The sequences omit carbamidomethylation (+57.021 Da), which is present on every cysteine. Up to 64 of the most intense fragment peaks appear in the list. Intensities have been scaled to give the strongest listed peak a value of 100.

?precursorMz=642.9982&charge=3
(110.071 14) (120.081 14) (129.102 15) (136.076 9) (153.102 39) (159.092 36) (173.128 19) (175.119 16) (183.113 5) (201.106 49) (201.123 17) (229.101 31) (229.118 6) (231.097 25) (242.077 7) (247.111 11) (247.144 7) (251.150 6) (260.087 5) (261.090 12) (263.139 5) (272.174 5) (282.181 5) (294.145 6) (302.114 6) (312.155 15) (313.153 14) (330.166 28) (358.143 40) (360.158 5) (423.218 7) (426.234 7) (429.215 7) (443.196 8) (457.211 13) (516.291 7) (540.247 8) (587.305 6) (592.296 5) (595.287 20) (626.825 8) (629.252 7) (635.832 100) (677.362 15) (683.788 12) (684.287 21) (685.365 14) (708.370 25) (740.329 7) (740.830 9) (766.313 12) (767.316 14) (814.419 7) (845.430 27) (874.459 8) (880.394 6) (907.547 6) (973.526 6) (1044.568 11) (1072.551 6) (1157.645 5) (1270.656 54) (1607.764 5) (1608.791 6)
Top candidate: PMEVTVPTNLHITTMSR
How sure: 99%
Modified residues: none
Calculated mass: 1925.9703 Da
Bond coverage: 11 of 16
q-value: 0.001
Protein: 2,3-bisphosphoglycerate-independent phosphoglycerate mutase (A0A0F7SGI1)
Species: Phaffia rhodozyma
Precursor neutral mass: 1925.973 Da
Order not fixed by the main ion series: P1-M2, N9-L10, T13-S16
Peak labels: 110.071 is immonium H, 173.128 is int VT-CO, 175.119 is y1, 183.113 is int VT-H2O, 201.106 is a2, 201.123 is int VT, 229.101 is b2, 229.118 is int EV, 251.150 is int LH, 261.090 is int ME, 312.155 is int EVT-H2O, 313.153 is int PTN, 330.166 is int EVT, 358.143 is b3, 360.158 is int MEV, 423.218 is y7++, 426.234 is int PTNL, 429.215 is a4, 457.211 is b4, 540.247 is b5-H2O, 587.305 is y10++, 595.287 is y5, 626.825 is y11-H2O++, 635.832 is y11++, 685.365 is y12++, 708.370 is y6, 845.430 is y7, 1072.551 is y9, 1270.656 is y11

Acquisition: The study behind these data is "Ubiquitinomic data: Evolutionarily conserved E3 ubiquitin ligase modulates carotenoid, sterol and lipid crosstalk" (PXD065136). Derived from Phaffia rhodozyma. Conditions of this sample: strain: CBS 6938; material: cells; time: 12 h culture; extract: K-ε-GG ubiquitin remnant peptide enrichment. The sample was digested using trypsin. The peptide ions were fragmented by HCD; the mass spectrometer was Q Exactive HF-X.